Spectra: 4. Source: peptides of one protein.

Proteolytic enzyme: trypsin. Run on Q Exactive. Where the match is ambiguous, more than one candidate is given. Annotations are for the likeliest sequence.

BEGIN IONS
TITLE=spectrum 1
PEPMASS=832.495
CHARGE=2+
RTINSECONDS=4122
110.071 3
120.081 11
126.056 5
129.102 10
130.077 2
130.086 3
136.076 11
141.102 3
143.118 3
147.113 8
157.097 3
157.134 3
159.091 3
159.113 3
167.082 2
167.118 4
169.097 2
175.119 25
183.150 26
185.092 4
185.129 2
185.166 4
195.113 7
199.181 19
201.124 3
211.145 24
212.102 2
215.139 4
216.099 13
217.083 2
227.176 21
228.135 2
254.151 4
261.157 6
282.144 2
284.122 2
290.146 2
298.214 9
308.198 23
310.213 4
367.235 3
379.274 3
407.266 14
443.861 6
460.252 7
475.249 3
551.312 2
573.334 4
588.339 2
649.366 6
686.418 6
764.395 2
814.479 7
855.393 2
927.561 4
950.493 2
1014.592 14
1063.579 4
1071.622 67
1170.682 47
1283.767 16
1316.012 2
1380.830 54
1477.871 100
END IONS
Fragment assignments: 175.119: y1 +R, 290.146: y2 +D, 460.252: y4 +GI, 573.334: y5 +L, 686.418: y6 +I, 814.479: y7 +Q, 927.561: y8 +I, 1014.592: y9 +S, 1071.622: y10 +G, 1170.682: y11 +V, 1283.767: y12 +L, 1380.830: y13 +P, 1477.871: y14 +P, 169.097: b2-H2O, 159.113: a2, 129.102: int VG-CO, 157.097: int VG, 167.082: int SP-H2O, 167.118: int PP-CO, 183.150: int PL-CO, 185.092: int SP, 195.113: int PP, 199.181: int IL-CO, 201.124: int SI, 211.145: int PL, 227.176: int IL, 282.144: int SPP, 308.198: int PPL, 310.213: int PLV, 367.235: int PLVG, 407.266: int PPLV
Best match: VSPPLVGSIQILGIDR
Confidence: very high

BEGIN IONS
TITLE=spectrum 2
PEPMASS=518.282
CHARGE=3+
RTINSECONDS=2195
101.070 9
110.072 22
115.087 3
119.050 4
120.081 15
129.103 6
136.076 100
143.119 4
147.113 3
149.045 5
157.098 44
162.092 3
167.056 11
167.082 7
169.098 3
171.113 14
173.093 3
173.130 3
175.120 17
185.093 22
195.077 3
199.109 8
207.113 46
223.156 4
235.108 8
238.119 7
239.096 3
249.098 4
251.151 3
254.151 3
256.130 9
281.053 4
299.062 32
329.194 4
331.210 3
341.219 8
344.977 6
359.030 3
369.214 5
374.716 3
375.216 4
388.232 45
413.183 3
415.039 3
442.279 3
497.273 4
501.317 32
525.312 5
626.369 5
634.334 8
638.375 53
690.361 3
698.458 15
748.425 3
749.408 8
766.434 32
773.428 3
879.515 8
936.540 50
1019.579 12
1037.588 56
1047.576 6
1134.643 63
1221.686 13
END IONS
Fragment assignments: 175.120: y1 +R, 331.210: y3 +GV, 388.232: y4 +G, 501.317: y5 +I, 638.375: y6 +H, 766.434: y7 +Q, 879.515: y8 +L, 936.540: y9 +G, 1037.588: y10 +T, 1134.643: y11 +P, 235.108: b2 +YA, 749.408: y7-NH3, 1019.579: y10-H2O, 207.113: a2, 129.103: int GV-CO, 143.119: int GL-CO, 157.098: int GV, 167.082: int PS-H2O, 169.098: int AP, 171.113: int GL, 185.093: int PS, 199.109: int PT, 223.156: int HI-CO, 238.119: int APS-H2O, 251.151: int HI, 256.130: int APS, 369.214: int PTGL, 497.273: int PTGLQ, 634.334: int PTGLQH, 101.070: Q immonium, 110.072: H immonium, 136.076: Y immonium
Best match: YAPSPTGLQHIGGVR
Confidence: very high

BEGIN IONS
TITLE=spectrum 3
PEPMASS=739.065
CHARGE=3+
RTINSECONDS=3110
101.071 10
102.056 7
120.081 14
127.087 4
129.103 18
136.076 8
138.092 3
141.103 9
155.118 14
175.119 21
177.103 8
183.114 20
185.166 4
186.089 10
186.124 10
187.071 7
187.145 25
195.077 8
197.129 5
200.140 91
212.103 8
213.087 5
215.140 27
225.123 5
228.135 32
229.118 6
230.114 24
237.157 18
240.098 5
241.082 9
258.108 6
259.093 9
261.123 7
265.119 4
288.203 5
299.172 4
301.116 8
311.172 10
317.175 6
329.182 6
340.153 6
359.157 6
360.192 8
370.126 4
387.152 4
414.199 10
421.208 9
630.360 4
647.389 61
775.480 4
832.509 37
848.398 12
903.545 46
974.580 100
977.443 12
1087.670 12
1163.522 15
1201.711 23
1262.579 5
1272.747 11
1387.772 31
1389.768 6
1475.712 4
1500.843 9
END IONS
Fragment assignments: 175.119: y1 +R, 288.203: y2 +I, 647.389: y5 +PYV, 775.480: y6 +K, 832.509: y7 +G, 903.545: y8 +A, 974.580: y9 +A, 1087.670: y10 +I, 1201.711: y11 +N, 1272.747: y12 +A, 1387.772: y13 +D, 1500.843: y14 +I, 228.135: b2 +NL, 329.182: b3 +T, 630.360: y5-NH3, 311.172: b3-H2O, 200.140: a2, 186.089: int AN, 186.124: int GK, 187.071: int DA, 187.145: int LT-CO, 197.129: int LT-H2O, 212.103: int TQ-H2O, 215.140: int LT, 229.118: int ID, 230.114: int TQ, 240.098: int QE-H2O, 241.082: int EE-H2O, 258.108: int QE, 259.093: int EE, 261.123: int PY, 299.172: int ANI, 301.116: int DAN, 359.157: int TQE, 360.192: int PYV, 387.152: int QEE, 414.199: int IDAN, 101.071: Q immonium, 102.056: E immonium, 136.076: Y immonium
Best match: NLTQEEIDANIAAGKPYVIR
Confidence: very high

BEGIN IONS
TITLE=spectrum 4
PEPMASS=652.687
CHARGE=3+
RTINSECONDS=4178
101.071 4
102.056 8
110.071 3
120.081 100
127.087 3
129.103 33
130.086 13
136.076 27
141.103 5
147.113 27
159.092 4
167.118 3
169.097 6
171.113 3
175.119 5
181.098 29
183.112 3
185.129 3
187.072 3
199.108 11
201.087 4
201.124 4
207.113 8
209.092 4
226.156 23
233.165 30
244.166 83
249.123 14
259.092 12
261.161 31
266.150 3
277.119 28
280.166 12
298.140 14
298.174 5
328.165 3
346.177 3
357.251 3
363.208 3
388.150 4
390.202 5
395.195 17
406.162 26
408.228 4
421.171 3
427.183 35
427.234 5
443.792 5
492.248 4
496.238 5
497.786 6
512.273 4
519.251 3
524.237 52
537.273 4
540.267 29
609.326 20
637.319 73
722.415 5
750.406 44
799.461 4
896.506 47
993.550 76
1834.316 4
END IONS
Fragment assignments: 147.113: y1 +K, 244.166: y2 +P, 357.251: y3 +I, 799.461: y7, 896.506: y8 +P, 261.161: b2 +FL, 408.228: b3 +F, 537.273: b4 +E, 129.103: y1-H2O, 130.086: y1-NH3, 226.156: y2-H2O, 233.165: a2, 266.150: int PPA, 280.166: int PTV-H2O, 298.140: int PAE, 298.174: int PTV, 388.150: int FEE-H2O, 390.202: int LFE, 395.195: int PPAE, 406.162: int FEE, 427.183: int PAEE, 524.237: int PPAEE, 540.267: int PAEEI, 637.319: int PPAEEI, 102.056: E immonium, 120.081: F immonium
Best match: FLFEEPTVPPAEEIIPK
Confidence: very high

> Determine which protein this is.
Glutamate--tRNA ligase (gltX, A0AA87NMK8, Treponema medium).

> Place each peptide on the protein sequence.
YAPSPTGLQHIGGVR (7-21), NLTQEEIDANIAAGKPYVIR (135-154), FLFEEPTVPPAEEIIPK (402-418), VSPPLVGSIQILGIDR (478-493).

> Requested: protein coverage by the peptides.
A total of 68 of 510 residues (13%).